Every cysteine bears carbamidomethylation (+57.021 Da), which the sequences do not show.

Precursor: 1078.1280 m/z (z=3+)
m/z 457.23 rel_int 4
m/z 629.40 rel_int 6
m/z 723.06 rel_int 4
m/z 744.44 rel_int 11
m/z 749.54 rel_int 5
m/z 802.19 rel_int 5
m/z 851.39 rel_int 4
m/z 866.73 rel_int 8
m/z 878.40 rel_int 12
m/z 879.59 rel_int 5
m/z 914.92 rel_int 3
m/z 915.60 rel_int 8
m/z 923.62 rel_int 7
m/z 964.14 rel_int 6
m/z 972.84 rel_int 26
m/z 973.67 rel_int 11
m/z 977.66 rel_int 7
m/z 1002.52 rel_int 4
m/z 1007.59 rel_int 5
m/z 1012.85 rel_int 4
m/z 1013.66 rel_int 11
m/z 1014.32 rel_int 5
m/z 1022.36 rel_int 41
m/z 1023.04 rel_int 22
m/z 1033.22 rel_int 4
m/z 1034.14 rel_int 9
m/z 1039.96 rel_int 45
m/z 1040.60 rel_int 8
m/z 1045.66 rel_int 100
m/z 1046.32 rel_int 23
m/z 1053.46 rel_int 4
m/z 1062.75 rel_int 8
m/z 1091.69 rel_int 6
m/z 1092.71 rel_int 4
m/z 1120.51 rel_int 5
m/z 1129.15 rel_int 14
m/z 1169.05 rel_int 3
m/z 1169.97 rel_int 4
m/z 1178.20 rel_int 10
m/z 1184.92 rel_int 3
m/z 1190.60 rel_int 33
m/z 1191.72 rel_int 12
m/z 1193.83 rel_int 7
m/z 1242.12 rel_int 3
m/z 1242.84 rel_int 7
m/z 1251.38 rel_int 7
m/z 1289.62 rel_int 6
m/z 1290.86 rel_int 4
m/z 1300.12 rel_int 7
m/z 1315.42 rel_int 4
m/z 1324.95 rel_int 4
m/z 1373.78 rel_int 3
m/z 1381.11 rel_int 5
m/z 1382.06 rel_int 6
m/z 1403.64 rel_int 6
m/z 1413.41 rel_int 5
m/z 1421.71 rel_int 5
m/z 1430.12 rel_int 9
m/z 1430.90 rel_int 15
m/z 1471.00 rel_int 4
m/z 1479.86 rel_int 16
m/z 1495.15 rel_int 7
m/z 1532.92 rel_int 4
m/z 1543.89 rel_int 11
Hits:
1. RKGDGDDEES(+79.97)EDESAENVVNVEDFLVQK, likely, 80%
2. RKGDGDDEESEDES(+79.97)AENVVNVEDFLVQK, long shot, 20%
The fragments leave the site open.
Precursor neutral mass: 3231.362 Da
Fragment annotation (best match):
- b4+, 457.23
- b6+, 629.40
- b13-H3PO4++, 723.06
- b7+, 744.44
- y6+, 749.54
- b16-H3PO4++, 866.73
- y7+, 878.40
- y7+ isotope, 879.59
- b16++, 915.60
- b17-H3PO4++, 923.62
- b18-H3PO4++ or b17++, 972.84
- y8+, 977.66
- b9+, 1002.52
- b18-NH3++, 1013.66
- b19-H3PO4++ or b18++, 1022.36
- parent-H3PO4+++, 1045.66
- y9+, 1091.69
- y9+ isotope, 1092.71
- b21-H3PO4++, 1129.15
- b21++, 1178.20
- y10+, 1190.60
- y10+ isotope, 1191.72
- y11+, 1289.62
- b23++, 1300.12
- b12-H3PO4+, 1315.42
- b24++, 1373.78
- b25-H3PO4++, 1381.11
- y12+, 1403.64
- b12+, 1413.41
- b25++, 1430.12
- b26-H3PO4++, 1430.90
- b26++, 1479.86
- y13+, 1532.92
- b27++, 1543.89

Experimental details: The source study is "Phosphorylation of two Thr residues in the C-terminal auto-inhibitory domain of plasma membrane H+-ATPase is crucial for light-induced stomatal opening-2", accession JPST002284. The sample originates from Arabidopsis thaliana. Experimental condition: material: guard cell protoplasts; extract: phosphopeptide enrichment (HAMMOC titania). Protein cleavage by trypsin. The instrument in this experiment was LTQ Orbitrap. Fragments were measured at unit resolution, so match them within 0.5 m/z.